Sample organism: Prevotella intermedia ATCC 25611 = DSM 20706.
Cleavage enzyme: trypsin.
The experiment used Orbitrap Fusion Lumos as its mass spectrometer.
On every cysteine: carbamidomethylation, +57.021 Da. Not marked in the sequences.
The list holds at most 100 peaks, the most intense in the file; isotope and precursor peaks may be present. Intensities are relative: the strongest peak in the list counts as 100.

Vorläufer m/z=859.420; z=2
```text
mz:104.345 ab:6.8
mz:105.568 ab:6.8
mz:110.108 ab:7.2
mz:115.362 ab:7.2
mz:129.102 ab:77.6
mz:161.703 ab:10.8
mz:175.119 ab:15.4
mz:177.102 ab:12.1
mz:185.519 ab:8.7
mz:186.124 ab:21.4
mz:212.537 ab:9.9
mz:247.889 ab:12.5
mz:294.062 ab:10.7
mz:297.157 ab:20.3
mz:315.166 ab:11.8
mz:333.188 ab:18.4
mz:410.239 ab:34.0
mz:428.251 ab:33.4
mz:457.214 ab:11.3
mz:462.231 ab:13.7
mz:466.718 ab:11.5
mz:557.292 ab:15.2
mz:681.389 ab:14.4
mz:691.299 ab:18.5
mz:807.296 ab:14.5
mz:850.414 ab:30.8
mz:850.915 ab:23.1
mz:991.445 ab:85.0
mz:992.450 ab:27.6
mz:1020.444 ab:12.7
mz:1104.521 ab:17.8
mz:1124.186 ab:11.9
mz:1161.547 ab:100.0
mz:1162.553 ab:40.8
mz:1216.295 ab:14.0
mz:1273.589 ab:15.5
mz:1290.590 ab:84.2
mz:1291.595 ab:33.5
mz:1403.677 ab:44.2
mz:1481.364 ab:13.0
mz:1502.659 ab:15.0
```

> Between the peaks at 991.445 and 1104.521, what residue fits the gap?
The separation is 113.076, consistent with leucine or isoleucine (L/I) at residue mass 113.084.

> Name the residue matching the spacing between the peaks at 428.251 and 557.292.
The residue matching the gap of 129.041 is glutamate (E), residue mass 129.043.

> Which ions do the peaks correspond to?
* 175.119 = y1 +R
* 333.188 = y3 +TG
* 462.231 = y4 +E
* 691.299 = y6 +ND
* 991.445 = y9 +SNV
* 1104.521 = y10 +I
* 1161.547 = y11 +G
* 1290.590 = y12 +E
* 1403.677 = y13 +L
* 315.166 = b3 +EGK
* 428.251 = b4 +L
* 557.292 = b5 +E
* 297.157 = b3-H2O
* 410.239 = b4-H2O
* 850.414 = prec-H2O(2+)
* 186.124 = internal-GK
* 850.915 = prec-H2O(2+) iso1
* 992.450 = y9 iso1
* 1162.553 = y11 iso1
* 1291.595 = y12 iso1

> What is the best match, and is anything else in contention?
EGKLEGISNVNDETGR
Confidence: 0.99